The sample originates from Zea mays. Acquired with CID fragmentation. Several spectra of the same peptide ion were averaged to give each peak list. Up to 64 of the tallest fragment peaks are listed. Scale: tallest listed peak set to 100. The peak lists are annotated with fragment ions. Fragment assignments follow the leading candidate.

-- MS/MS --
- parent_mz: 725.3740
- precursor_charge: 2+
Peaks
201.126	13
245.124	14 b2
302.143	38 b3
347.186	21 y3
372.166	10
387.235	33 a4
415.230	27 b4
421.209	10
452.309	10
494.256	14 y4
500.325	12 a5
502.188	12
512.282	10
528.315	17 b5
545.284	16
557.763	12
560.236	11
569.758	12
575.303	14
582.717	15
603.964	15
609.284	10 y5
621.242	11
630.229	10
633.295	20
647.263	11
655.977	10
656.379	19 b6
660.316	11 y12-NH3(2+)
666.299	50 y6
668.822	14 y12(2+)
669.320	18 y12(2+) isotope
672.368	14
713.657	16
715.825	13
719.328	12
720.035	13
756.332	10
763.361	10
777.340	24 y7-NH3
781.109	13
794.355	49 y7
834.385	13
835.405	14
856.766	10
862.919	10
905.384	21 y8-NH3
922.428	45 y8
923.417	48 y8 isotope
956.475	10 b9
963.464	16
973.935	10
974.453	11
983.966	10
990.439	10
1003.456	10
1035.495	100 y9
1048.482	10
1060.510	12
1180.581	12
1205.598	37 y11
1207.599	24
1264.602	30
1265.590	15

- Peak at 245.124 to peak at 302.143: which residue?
  The gap amounts to 57.019; the matching residue is glycine (G) at residue mass 57.021.

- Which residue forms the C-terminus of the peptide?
  Lysine, symbol K.

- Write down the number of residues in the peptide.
  13 residues.

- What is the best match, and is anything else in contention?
  IMGILQQGDFAEK 99%

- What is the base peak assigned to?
  m/z 1035.495, ion y9, the last 9 residues (LQQGDFAEK), charge 1+.

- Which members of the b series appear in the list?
  b2, b3, b4, b5, b6 and b9.

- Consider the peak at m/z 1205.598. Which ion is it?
  The peak at m/z 1205.598 comes from y11, that is, the last 11 residues (GILQQGDFAEK), charge 1+.